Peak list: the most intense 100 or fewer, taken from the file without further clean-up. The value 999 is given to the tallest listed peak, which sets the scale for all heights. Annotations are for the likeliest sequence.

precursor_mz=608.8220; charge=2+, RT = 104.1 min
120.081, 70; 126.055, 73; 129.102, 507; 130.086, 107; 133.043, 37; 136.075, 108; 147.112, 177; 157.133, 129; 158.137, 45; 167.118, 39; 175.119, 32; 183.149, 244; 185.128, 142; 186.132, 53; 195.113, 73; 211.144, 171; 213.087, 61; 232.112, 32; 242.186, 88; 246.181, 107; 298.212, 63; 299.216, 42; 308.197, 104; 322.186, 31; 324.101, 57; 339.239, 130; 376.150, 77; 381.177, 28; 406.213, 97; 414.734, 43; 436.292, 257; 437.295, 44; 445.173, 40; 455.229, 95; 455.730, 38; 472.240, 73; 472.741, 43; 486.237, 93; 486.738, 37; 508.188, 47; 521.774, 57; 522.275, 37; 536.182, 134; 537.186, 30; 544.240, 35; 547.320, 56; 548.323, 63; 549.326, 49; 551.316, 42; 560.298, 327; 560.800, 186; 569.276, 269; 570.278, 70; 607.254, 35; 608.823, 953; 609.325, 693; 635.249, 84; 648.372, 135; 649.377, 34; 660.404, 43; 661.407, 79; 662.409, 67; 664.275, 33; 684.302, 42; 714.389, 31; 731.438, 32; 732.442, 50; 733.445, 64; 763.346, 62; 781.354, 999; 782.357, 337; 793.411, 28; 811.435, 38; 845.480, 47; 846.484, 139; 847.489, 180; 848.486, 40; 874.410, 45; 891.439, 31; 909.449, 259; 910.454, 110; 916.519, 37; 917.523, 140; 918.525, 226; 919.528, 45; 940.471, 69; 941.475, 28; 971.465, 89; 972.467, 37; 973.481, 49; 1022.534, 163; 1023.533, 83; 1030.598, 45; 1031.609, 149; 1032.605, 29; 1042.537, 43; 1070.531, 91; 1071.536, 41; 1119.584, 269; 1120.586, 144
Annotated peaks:
y1 +K 147.112
y2 +V 246.181
y3 +C(cam) 406.213
y4 +Y 569.276
y5 +D 684.302
y6 +P 781.354
y7 +K 909.449
y7^2+ 455.229
y8 +L 1022.534
y9 +P 1119.584
y9^2+ 560.298
b2 +PP 195.113
b3 +L 308.197
b4 +K 436.292
b6 +PD 648.372
b7 +Y 811.435
b8 +C(cam) 971.465
b8^2+ 486.237
b9 +V 1070.531
y1-H2O 129.102
y1-NH3 130.086
y6-H2O 763.346
y7-H2O 891.439
a2 167.118
a9 1042.537
precursor^2+ 608.823
internal PL-CO 183.149
internal PL 211.144
internal PD 213.087
internal LK 242.186
internal YC(cam) 324.101
internal PLK 339.239
internal PDY 376.150
internal PDYC(cam) 536.182
internal PLKPD 551.316
internal PDYC(cam)V 635.249
imm. C(cam) 133.043
imm. Y 136.075
b4 iso1 437.295
y7^2+ iso1 455.730
b8^2+ iso1 486.738
internal PDYC(cam) iso1 537.186
y9^2+ iso1 560.800
y4 iso1 570.278
precursor^2+ iso1 609.325
b6 iso1 649.377
y6 iso1 782.357
y7 iso1 910.454
b8 iso1 972.467
y8 iso1 1023.533
b9 iso1 1071.536
y9 iso1 1120.586
Sequence: PPLKPDYC(cam)VK
Assignment confidence: 99%
Modifications: carbamidomethylation on C8
Formula: C56H89N13O15S
Precursor mass error: -2.2 ppm
Intensity explained: 74%
From protein: Retinol dehydrogenase 10 (RDH10, Q8IZV5)
Observed mass: 1215.629 Da
Specificity: one end was not made by the enzyme

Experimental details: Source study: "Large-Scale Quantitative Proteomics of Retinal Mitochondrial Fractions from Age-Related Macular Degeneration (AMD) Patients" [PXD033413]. Biological source: Homo sapiens. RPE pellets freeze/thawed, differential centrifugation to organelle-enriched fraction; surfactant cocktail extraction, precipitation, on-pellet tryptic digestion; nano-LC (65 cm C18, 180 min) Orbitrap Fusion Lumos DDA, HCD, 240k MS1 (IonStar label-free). Experimental condition: material: retinal pigment epithelium, organelle-enriched fraction; clinical group: no AMD (Minnesota Grading System stage 1). The enzyme used for digestion was trypsin. Measured on Orbitrap Fusion Lumos.